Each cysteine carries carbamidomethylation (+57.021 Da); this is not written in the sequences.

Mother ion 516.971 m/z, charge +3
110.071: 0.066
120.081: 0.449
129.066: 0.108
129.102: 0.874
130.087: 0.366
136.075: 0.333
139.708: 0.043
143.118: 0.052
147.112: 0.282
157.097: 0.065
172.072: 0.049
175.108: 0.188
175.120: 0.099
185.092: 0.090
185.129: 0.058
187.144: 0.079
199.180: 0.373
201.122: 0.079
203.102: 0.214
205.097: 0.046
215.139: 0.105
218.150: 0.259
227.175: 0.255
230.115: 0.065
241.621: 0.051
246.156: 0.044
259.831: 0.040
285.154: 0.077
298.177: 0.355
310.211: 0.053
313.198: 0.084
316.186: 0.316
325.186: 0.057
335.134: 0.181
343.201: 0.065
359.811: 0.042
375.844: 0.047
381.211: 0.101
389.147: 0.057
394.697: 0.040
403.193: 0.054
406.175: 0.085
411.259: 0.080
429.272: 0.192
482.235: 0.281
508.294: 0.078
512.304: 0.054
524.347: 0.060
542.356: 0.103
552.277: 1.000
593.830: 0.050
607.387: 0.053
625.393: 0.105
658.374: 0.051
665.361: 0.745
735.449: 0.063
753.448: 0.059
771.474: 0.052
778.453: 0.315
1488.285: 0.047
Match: TTIILTQLIGNYAK
Match confidence: 99%
Could also be: -
Modified residues: none | Elemental formula: C71H121N17O21 | Share of listed intensity explained: 75% | Cleavages seen: 10 of 13 | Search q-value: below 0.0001 | Neutral mass: 1547.891 Da | Stretches of unproven order: T6-Q7, G10-N11
Ion assignments:
552.277	y5
129.102	y1-18
665.361	y6
199.180	internal II-28
130.087	y1-17
298.177	b3-18
136.075	immonium Y
316.186	b3
778.453	y7
147.112	y1
218.150	y2
227.175	internal II
203.102	b2
429.272	b4
175.108	a2
335.134	internal GNY
215.139	internal TI
625.393	b6-18
542.356	b5
381.211	y3
185.092	b2-18
411.259	b4-18
187.144	internal TI-28
201.122	y2-17
285.154	internal IGN
230.115	internal TQ
524.347	b5-18
753.448	b7-18
172.072	internal GN

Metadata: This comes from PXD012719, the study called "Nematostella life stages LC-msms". Sampled organism(s): Nematostella vectensis. Digested with trypsin. Spectra were recorded on Q Exactive using HCD fragmentation.